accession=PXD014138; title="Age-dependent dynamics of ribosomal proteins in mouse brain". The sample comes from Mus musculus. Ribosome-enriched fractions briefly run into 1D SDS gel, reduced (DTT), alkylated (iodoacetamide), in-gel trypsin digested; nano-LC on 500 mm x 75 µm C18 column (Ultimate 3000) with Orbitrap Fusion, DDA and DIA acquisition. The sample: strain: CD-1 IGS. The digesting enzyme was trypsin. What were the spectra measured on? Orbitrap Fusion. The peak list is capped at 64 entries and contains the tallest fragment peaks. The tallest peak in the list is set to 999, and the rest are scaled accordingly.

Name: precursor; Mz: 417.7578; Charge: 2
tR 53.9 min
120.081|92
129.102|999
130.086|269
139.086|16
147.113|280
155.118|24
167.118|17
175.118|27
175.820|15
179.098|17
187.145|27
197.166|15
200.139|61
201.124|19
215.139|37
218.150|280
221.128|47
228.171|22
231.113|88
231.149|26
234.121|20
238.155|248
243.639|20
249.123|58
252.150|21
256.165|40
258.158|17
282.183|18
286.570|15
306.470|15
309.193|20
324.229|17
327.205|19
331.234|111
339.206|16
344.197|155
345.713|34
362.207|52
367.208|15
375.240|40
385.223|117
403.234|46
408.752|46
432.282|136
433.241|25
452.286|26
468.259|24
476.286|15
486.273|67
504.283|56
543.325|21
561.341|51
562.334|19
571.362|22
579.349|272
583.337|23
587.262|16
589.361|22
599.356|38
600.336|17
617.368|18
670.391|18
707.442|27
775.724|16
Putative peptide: [Formyl]-VKFTLAK [90%]
Elemental formula: C40H67N9O10 | Theoretical neutral mass: 833.5011 Da | Error: -0.1 ppm | Explained intensity: 88% | Bonds covered: 6 of 6 | Neutral mass: 833.501 Da | Residues whose order the peaks leave open: none
Fragment ions:
* 147.113 = y1 +K
* 218.150 = y2 +A
* 331.234 = y3 +L
* 432.282 = y4 +T
* 579.349 = y5 +F
* 707.442 = y6 +K
* 256.165 = b2 +[Formyl]-VK
* 403.234 = b3 +F
* 504.283 = b4 +T
* 617.368 = b5 +L
* 129.102 = y1-H2O
* 130.086 = y1-NH3
* 200.139 = y2-H2O
* 201.124 = y2-NH3
* 561.341 = y5-H2O
* 345.713 = y6-NH3 2+
* 238.155 = b2-H2O
* 385.223 = b3-H2O
* 486.273 = b4-H2O
* 243.639 = b4-H2O 2+
* 599.356 = b5-H2O
* 600.336 = b5-NH3
* 670.391 = b6-H2O
* 228.171 = a2
* 375.240 = a3
* 476.286 = a4
* 408.752 = precursor-H2O 2+
* 187.145 = internal-TL-CO
* 215.139 = internal-TL
* 221.128 = internal-FT-CO
* 231.113 = internal-FT-H2O
* 249.123 = internal-FT
* 344.197 = internal-FTL-H2O
* 362.207 = internal-FTL
* 433.241 = internal-FTLA
* 120.081 = imm F